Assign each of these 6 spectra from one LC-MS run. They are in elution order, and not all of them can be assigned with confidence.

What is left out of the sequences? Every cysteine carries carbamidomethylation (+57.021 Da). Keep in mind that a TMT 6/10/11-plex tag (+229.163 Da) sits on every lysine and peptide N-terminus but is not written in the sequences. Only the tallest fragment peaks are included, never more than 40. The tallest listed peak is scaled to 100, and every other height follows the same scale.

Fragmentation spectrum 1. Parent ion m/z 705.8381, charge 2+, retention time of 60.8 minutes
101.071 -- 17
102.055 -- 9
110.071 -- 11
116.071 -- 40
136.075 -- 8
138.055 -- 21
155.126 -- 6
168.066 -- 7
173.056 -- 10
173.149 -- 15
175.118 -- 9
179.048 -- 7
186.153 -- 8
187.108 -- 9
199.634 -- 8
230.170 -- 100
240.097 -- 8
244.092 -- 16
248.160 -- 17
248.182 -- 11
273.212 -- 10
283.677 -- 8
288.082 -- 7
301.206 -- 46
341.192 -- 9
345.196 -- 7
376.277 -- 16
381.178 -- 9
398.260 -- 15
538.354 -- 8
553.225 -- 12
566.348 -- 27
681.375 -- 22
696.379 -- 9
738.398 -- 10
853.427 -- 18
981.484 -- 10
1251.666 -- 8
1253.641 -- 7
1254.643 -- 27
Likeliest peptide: no confident match

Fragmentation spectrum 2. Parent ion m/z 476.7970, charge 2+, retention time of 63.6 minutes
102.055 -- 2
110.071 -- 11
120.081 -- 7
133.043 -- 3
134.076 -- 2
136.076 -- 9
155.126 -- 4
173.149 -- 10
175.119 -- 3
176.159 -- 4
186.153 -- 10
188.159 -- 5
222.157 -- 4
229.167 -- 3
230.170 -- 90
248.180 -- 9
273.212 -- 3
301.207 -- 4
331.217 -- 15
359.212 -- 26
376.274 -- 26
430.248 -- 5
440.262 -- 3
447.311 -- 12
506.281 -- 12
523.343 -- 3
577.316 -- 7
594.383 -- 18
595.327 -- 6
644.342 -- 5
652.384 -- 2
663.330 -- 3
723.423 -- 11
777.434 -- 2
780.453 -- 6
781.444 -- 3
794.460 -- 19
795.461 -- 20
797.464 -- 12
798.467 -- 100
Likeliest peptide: no reliable match

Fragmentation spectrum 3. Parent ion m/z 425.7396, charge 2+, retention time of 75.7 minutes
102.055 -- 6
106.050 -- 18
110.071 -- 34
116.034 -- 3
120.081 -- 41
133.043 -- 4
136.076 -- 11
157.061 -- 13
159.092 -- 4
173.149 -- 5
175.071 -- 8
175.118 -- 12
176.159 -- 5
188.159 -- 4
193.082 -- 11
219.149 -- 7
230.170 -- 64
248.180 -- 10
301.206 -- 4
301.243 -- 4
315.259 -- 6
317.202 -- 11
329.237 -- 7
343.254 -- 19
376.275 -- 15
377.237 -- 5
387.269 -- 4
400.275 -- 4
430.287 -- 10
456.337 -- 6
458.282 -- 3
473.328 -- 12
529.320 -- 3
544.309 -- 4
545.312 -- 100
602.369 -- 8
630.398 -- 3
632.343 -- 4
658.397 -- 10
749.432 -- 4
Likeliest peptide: not identified

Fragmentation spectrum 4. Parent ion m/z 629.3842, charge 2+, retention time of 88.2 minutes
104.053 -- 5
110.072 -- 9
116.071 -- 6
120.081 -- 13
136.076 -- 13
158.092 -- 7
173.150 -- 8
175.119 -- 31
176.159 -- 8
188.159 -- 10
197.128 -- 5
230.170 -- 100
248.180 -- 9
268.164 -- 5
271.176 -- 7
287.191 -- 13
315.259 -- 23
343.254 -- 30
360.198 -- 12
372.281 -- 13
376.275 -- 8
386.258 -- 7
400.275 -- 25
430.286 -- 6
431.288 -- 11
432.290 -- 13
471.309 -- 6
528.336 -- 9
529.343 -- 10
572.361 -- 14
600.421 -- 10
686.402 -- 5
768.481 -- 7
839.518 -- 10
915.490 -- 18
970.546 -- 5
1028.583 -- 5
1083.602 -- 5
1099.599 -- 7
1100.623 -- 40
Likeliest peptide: LGATPVAMLR, probable, 90%
Molecular formula: C53[13C]4H101N14[15N]O14S
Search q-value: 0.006
What each peak is: 104.053 -> imm(M), 158.092 -> y1-17, 175.119 -> y1, 230.170 -> whole tag, 268.164 -> int PVA, 271.176 -> y2-17, 315.259 -> a1, 343.254 -> b1, 372.281 -> a2, 400.275 -> b2, 471.309 -> b3, 572.361 -> b4, 686.402 -> y6, 768.481 -> b6, 839.518 -> b7

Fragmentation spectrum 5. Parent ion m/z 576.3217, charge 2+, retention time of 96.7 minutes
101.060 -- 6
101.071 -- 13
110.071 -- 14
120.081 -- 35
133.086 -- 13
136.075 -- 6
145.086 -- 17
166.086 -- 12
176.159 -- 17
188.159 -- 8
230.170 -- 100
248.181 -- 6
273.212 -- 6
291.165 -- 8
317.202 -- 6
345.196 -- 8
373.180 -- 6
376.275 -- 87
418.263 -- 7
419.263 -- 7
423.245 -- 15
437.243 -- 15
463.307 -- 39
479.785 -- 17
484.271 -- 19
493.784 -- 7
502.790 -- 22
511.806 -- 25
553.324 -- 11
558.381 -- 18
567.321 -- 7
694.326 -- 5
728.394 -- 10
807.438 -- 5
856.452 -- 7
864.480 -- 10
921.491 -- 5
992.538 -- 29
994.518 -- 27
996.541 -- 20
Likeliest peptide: not identified

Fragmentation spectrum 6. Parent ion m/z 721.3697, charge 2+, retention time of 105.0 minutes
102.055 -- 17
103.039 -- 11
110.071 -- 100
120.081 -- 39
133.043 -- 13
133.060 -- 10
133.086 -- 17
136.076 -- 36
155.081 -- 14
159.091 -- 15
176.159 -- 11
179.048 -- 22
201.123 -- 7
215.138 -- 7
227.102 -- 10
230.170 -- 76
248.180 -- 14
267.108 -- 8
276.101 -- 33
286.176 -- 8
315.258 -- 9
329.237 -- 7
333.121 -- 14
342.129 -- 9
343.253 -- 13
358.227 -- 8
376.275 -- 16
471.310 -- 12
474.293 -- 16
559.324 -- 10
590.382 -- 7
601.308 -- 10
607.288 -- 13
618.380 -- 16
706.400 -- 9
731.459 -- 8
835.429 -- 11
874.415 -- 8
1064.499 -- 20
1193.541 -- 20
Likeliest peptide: GALFLTNYGPC, probable, 85%; alternatively none of these, outside chance, 15%
Molecular formula: C63[13C]4H101N14[15N]O18S
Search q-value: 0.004
What each peak is: 120.081 -> imm(F), 133.043 -> imm(C(cam)), 136.076 -> imm(Y), 179.048 -> y1, 230.170 -> whole tag, 276.101 -> y2, 333.121 -> y3, 358.227 -> b2, 471.310 -> b3, 590.382 -> a4, 618.380 -> b4, 731.459 -> b5

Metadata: In terms of species, the sample is from Equus caballus. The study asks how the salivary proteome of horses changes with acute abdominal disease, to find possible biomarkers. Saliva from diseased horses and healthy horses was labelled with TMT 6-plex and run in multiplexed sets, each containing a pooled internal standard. Sample details: material: saliva; mixed conditions: acute abdominal disease and healthy horses with pooled internal standard. The digesting enzyme was trypsin. Mass spectrometer: Q Exactive Plus.